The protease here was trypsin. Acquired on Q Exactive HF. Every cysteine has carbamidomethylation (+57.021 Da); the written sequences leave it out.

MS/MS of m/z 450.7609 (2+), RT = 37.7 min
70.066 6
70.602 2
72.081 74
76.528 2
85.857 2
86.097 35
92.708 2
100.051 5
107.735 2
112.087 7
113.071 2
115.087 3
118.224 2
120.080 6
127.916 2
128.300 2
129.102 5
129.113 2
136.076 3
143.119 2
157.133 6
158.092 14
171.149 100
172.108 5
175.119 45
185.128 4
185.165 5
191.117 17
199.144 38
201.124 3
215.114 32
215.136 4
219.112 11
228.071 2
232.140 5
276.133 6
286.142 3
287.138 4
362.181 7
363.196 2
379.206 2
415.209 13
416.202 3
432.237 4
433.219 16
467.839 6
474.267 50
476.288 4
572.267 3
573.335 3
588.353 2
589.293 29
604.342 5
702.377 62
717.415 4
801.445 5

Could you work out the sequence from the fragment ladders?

The 2+ precursor ion, m/z 450.7609, has neutral mass 899.507 Da.

y series, C-terminal residue first, counted from water plus a proton (19.018):
y1 175.119: +156.101 = R
y 474.267: +299.148 = a mass that would fit L/I + W
y 589.293: +115.026 = D
y 702.377: +113.084 = L/I
y 801.445: +99.068 = V
From the end of the y ladder to the whole peptide (MH+): 99.07 = V

Sequence with mass gaps: VVLD[299.148 Da]R. Leu and Ile weigh the same, so both are written L.

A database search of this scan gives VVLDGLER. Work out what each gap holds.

- GLE: calculated 299.148, observed 299.148
Its calculated mass is 899.508 Da, and the precursor gives 899.507.

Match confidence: high, 99%
Peak annotations: imm V (72.081); imm L/I (86.097); imm R-NH3 (112.087); imm R (129.113); y1-NH3 (158.092); a2 (171.149); y1 (175.119); b2 (199.144); y5-H2O^2 (286.142); y2-NH3 (287.138); y4 (474.267); y5-NH3 (572.267); y5 (589.293); y6 (702.377); y7 (801.445)